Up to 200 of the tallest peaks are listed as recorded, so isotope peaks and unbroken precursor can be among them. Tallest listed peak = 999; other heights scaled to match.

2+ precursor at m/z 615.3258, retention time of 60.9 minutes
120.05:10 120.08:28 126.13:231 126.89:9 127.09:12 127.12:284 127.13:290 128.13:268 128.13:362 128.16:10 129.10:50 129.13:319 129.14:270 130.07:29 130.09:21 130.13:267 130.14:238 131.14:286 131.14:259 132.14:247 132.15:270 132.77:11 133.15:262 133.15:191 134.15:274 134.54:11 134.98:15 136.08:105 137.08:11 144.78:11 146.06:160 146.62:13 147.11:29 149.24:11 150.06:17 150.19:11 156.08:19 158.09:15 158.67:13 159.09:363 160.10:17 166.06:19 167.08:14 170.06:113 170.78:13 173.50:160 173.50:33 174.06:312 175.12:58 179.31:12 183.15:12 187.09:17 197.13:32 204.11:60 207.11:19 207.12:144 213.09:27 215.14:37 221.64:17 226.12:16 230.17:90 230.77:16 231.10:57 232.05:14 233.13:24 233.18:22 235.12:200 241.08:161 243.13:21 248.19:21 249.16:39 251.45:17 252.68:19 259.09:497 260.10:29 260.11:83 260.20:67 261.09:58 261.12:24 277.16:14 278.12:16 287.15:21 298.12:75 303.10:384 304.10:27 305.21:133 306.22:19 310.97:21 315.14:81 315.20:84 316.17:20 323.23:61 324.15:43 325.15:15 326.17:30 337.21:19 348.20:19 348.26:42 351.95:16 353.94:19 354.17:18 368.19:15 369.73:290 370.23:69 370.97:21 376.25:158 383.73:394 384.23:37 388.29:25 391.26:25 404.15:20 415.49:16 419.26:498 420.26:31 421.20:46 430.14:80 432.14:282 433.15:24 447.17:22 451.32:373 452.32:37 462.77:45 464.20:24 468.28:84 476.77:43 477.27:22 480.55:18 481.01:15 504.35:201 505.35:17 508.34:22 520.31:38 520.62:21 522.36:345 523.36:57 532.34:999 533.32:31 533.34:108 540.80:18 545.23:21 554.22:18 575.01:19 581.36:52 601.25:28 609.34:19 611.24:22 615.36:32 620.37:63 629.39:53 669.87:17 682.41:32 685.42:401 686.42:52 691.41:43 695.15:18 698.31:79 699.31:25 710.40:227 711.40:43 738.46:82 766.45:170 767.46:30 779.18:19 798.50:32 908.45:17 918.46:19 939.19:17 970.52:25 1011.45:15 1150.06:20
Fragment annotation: y3 685.42, b2 303.10, y1 451.32, tag reporter 128.13, y2 522.36, tag reporter 129.13, b1 174.06, tag reporter 127.13, tag reporter 131.14, tag reporter 127.12, b3 432.14, tag reporter 134.15, tag reporter 132.15, tag reporter 129.14, tag reporter 128.13, tag reporter 130.13, tag reporter 133.15, tag reporter 131.14, tag reporter 132.14, tag reporter 130.14, tag reporter 126.13, y2-H2O 504.35, tag reporter 133.15, a1 146.06, intact tag 305.21, immonium Y 136.08, y2 isotope 523.36, y3 isotope 686.42, y1 isotope 452.32, y4 798.50, b2 isotope 304.10, b3 isotope 433.15, b4 545.23, a3 404.15, intact tag isotope 306.22, y2-H2O isotope 505.35, immonium Y isotope 137.08
Candidate peptides:
* (+42.01)-MEEIYAK(+304.21) | firm, 98%
Modifications: acetylation on the N-terminus and a TMTpro tag on K7
Formula: C49[13C]7H89N9[15N]2O17S
Monoisotopic mass: 1228.6334 Da
Error: +3.0 ppm
Bond coverage: 6 of 6
Observed mass: 1228.637 Da

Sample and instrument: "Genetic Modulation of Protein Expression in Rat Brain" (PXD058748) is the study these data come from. organism=Rattus norvegicus. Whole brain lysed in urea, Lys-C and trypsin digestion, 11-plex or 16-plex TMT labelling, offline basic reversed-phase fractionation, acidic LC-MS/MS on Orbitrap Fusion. Conditions of this sample: material: whole brain. The proteins underwent trypsin digestion. How were the spectra acquired? On Orbitrap Fusion, using HCD.